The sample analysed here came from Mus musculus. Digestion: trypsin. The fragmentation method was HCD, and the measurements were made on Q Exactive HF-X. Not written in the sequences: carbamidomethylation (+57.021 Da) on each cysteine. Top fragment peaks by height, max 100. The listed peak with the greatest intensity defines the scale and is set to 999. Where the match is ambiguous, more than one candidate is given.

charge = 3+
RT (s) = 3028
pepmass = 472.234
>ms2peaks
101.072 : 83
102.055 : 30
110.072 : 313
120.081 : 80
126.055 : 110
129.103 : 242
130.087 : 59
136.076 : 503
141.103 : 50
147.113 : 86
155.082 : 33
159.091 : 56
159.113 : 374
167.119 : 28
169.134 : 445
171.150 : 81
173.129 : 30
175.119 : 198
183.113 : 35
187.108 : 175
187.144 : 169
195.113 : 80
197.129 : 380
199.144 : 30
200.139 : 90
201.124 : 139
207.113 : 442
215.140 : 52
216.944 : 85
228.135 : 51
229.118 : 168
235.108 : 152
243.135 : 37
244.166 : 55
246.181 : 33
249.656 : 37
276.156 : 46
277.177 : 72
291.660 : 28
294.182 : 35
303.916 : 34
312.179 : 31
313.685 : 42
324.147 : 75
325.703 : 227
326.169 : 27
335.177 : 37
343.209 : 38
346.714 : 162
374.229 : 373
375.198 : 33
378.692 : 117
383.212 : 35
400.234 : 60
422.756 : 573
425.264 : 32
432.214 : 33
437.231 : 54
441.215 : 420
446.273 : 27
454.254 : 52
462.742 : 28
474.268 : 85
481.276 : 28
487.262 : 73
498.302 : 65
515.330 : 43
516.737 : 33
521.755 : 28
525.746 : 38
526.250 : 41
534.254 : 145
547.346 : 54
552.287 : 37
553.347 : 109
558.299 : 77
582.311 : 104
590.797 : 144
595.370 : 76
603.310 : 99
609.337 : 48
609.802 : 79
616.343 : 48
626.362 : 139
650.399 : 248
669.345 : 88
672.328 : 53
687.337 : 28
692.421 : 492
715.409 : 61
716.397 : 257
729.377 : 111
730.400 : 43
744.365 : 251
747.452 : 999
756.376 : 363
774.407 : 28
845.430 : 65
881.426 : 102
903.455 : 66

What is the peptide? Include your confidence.
AYLWHGEASGPAR
Probability correct: 0.99

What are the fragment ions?
136.08: immonium Y, 207.11: a2+, 441.22: y9++, 110.07: immonium H, 744.37: y8+, 175.12: y1+, 235.11: b2+, 534.25: y10++, 590.80: y11++, 881.43: y9+, 558.30: y6+, 487.26: y5+, 400.23: y4+, 159.09: immonium W, 437.23: internal LWH, 672.33: y12++, 526.25: y10-NH3++ isotope, 525.75: y10-NH3++, 343.21: y3+, 432.21: y9-H2O++, 102.06: immonium E, 687.34: y7+
Likely co-fragmented peptide: KQLQQVPGLLHR (3+), giving 312.18: y2+, 425.26: y3+, 498.30: b4+, 595.37: y5+, 626.36: b5+, 692.42: y6+